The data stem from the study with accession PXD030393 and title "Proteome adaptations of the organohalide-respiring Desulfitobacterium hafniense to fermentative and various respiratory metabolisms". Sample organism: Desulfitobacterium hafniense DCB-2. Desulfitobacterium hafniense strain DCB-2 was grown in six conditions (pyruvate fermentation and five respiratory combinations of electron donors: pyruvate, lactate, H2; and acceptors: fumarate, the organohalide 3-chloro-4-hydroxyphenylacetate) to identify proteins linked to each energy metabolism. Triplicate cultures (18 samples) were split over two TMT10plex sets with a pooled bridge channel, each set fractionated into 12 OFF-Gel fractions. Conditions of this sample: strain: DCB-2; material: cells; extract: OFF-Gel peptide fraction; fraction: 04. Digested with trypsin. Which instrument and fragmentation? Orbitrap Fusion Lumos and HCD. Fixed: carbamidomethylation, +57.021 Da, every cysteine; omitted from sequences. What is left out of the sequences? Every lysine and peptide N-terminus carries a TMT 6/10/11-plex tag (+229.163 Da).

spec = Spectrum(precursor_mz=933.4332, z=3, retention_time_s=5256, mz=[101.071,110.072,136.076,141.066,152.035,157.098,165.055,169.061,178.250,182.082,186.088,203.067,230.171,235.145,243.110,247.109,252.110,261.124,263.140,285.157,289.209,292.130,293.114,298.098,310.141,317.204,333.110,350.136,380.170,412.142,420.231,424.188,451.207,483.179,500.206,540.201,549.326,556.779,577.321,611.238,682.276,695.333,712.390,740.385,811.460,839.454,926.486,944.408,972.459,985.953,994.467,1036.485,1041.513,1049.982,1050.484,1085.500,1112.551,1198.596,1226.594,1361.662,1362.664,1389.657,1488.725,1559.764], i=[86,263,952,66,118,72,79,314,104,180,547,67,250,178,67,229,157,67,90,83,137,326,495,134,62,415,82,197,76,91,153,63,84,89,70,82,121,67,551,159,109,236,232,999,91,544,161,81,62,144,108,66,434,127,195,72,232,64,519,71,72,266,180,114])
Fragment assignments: 182.082: y1 +Y, 310.141: y2 +Q, 317.204: b1 +S, 577.321: b3 +PY, 740.385: b4 +Y, 839.454: b5 +V, 926.486: b6 +S, 1041.513: b7 +D, 1112.551: b8 +A, 1226.594: b9 +N, 1389.657: b10 +Y, 1488.725: b11 +V, 1559.764: b12 +A, 985.953: b15(2+) +CHN, 1049.982: b16(2+) +Q, 1085.500: b17(2+) +A, 292.130: y2-18, 293.114: y2-17, 350.136: y3-17, 289.209: a1, 549.326: a3, 712.390: a4, 811.460: a5, 1198.596: a9, 1361.662: a10, 157.098: internal VG, 186.088: internal AN, 203.067: internal SD, 235.145: internal YV-28, 243.110: internal NQ, 252.110: internal HN, 261.124: internal PY, 263.140: internal YV, 285.157: internal VGQ, 298.098: internal CH, 380.170: internal HNQ, 412.142: internal CHN, 424.188: internal PYY, 451.207: internal HNQA, 483.179: internal ACHN, 540.201: internal CHNQ, 101.071: immonium Q, 110.072: immonium H, 136.076: immonium Y, 230.171: whole tag, 1050.484: b16(2+) iso1, 1362.664: a10 iso1
Putative peptide: SPYYVSDANYVACHNQAYVGQY
Probability correct: 0.99
Mods: only the fixed ones
Calculated mass: 2797.2645 Da
Precursor mass error: +4.7 ppm
Explained intensity: 83%
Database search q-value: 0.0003
From protein: Pyruvate:ferredoxin oxidoreductase (Dhaf_0054, B8FY18)
Protein's organism: Desulfitobacterium hafniense
Observed mass: 2797.278 Da
Peptide ends: one end was not made by the enzyme